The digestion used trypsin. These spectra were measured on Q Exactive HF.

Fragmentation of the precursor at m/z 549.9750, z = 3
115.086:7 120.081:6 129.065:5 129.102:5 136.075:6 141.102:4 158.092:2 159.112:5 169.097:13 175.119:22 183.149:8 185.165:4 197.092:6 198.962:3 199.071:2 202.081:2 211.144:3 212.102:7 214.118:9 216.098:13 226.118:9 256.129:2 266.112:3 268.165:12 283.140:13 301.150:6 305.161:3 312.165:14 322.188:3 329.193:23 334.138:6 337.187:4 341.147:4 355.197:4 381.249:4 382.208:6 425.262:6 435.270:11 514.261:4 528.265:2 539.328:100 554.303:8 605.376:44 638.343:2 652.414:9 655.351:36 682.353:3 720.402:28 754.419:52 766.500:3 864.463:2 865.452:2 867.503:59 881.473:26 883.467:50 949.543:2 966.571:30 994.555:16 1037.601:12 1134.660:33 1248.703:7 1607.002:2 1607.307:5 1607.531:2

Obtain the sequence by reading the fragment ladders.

Precursor neutral mass is 1646.903 Da (m/z 549.9750, charge state 3+).

Stepping through the y ions from the C-terminus, beginning from water plus a proton (19.018):
y1 175.119: +156.101 = R
y3 425.262: +250.143 = a gap (could be H + L/I, in either order)
y4 554.303: +129.041 = E
y5 655.351: +101.048 = T
y6 754.419: +99.068 = V
y7 867.503: +113.084 = L/I
y8 966.571: +99.068 = V
y9 1037.601: +71.030 = A
y10 1134.660: +97.059 = P
y11 1248.703: +114.043 = N
The gap from the last y ion to the whole peptide (MH+) is 399.21, which corresponds to a gap (residues unknown)

b ladder, starting at 1.007 for a proton, read from the N-terminus:
b2 214.118: +213.111 = a gap (could be G + R, or N + V, in either order)
b3 301.150: +87.032 = S
b5 514.261: +213.111 = a gap (could be G + R, or N + V, in either order)
b7 682.353: +168.092 = a gap (could be A + P, in either order)

Joining the ladders at b 301.150 and y 1248.703: 99.06 = V

What the steps support is <213.111>SVNPAVLVTE<250.143>R; they leave the rest open. Read L as L or I.

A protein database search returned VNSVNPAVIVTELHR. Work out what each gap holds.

213.111 Da is VN, whose residues add up to 213.111.
250.143 Da is LH, whose residues add up to 250.143.
Its calculated mass is 1646.910 Da, and the precursor gives 1646.903.

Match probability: 0.99
Peak labels:
* 158.09 = y1-17
* 175.12 = y1
* 197.09 = b2-17
* 214.12 = b2
* 268.17 = int(PAV)
* 283.14 = b3-18
* 301.15 = b3
* 381.25 = int(PAVI)
* 382.21 = b4-18
* 425.26 = y3
* 514.26 = b5
* 554.30 = y4
* 655.35 = y5
* 682.35 = b7
* 754.42 = y6
* 867.50 = y7
* 949.54 = y8-17
* 966.57 = y8
* 1037.60 = y9
* 1134.66 = y10
* 1248.70 = y11
Likely interfering peptide: TNYDGILFR/2 at m/z 549.78, with b2 216.10, y2 322.19, y3 435.27, y5 605.38, y6 720.40, y7 883.47